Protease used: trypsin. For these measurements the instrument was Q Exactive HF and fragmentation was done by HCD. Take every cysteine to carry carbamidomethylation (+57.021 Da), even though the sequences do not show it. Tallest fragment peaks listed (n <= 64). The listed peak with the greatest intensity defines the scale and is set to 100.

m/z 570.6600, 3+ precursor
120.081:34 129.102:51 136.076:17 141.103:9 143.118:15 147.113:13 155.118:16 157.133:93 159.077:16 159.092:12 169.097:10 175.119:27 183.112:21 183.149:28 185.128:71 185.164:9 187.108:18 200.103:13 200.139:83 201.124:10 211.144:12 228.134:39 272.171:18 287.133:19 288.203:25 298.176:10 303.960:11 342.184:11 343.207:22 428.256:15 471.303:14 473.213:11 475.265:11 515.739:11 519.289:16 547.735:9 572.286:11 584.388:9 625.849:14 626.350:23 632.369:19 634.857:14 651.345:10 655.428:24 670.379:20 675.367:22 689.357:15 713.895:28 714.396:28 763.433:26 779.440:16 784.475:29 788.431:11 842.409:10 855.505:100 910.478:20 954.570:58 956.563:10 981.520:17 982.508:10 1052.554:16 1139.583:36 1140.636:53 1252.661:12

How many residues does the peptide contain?
Its length is 16 residues.

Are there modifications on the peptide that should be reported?
No.

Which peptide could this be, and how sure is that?
ALVSAQWVAEALKAPR
Chance of being right: 0.99
Next best: none close

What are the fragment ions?
175.12	y1
272.17	y2
343.21	y3
471.30	y4
584.39	y5
655.43	y6
784.48	y7
855.51	y8
428.26	y8^2+
954.57	y9
1140.64	y10
634.86	y11^2+
670.38	y12^2+
713.90	y13^2+
763.43	y14^2+
185.13	b2
625.85	y11-18^2+
626.35	y11-17^2+
157.13	a2
141.10	int. AP-28
159.08	int. SA
169.10	int. AP
187.11	int. VS
200.10	int. AQ
200.14	int. KA
287.13	int. SAQ
473.21	int. SAQW
159.09	imm(W)
714.40	y13^2+ 13C
Further peaks fit a co-eluting peptide: NIMPLSAAMFLSERK (3+, m/z 569.97): y1 147.11, b2 228.13, y4 519.29, y5 632.37, y6 779.44, y7 910.48, y8 981.52, y9 1052.55, y10 1139.58